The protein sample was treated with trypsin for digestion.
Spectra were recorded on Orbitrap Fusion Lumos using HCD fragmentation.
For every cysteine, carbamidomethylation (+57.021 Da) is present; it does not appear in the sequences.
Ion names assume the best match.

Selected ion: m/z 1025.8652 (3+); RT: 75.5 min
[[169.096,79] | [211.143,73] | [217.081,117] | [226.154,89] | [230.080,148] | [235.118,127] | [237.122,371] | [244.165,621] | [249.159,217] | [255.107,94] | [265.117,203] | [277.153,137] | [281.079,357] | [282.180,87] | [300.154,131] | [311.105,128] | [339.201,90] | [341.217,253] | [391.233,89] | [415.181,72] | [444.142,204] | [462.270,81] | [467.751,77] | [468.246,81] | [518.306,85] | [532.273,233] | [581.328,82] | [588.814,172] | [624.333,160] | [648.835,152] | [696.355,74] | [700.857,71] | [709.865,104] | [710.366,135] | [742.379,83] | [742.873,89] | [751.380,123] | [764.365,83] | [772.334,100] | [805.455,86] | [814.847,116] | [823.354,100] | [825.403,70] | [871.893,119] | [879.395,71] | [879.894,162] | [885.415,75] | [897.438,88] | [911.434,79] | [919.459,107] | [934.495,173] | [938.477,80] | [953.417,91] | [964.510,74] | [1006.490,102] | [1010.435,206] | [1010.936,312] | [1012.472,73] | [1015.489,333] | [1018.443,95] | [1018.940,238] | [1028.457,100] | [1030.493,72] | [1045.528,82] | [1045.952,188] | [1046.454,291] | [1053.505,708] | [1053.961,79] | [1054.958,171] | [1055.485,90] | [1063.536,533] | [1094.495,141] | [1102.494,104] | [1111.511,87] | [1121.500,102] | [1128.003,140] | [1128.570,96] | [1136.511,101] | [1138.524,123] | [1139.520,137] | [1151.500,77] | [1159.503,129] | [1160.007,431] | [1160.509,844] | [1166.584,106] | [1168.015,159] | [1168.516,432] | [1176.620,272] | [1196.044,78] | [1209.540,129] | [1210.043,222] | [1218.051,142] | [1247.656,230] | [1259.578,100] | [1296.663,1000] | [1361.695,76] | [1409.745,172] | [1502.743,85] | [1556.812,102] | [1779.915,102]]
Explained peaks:
mz,ion
244.165,y2 +PK
1015.489,y9
1128.570,y10 +I
1296.663,y12 +PA
648.835,y12++
1409.745,y13 +L
1556.812,y14 +F
235.118,b2 +HP
518.306,b5 +LAV
805.455,b8 +SSL
934.495,b9 +E
467.751,b9++
1063.536,b10 +E
532.273,b10++
1176.620,b11 +L
588.814,b11++
1247.656,b12 +A
624.333,b12++
1361.695,b13 +N
709.865,b14++ +G
1779.915,b17 +TFL
226.154,y2-H2O
1045.528,b10-H2O
700.857,b14-H2O++
1502.743,b15-NH3
751.380,b15-H2O++
825.403,b16-NH3++
282.180,internal PLA
300.154,internal IGE
339.201,internal PAIG
415.181,internal GEID
468.246,internal PAIGE
581.328,internal PAIGEI
710.366,b14++ 13C
Peptide call: HPLAVSSLEELANGTFLPAIGEIDELDPK
Confidence: 99%
Formula: C138H219N33O46 | Calculated monoisotopic mass: 3074.5812 Da | Explained intensity: 36% | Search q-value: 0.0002 | Residues whose order the peaks leave open: H1-P2, L3-V5, S6-L8, P18-A19, G21-D27, P28-K29